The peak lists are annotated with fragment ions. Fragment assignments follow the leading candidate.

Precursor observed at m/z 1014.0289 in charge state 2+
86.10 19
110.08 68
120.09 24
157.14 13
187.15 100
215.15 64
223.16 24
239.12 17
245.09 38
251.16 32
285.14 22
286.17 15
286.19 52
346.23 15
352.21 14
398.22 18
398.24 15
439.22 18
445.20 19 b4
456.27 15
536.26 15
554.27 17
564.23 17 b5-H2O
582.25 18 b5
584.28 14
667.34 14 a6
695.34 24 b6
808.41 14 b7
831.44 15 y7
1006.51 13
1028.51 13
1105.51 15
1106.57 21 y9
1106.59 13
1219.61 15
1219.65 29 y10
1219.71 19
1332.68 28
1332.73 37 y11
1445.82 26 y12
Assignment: DEVTHLILFQNMINALR (good, 90%)
Modifications: none; Explained intensity: 24%; Bond coverage: 6 of 16; Protein's organism: Helicobacter pylori; Neutral mass: 2026.043 Da

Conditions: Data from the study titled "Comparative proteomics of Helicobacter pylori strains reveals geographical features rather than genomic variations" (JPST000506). Sample details: organism: Helicobacter pylori. Peptides were produced with trypsin as the protease.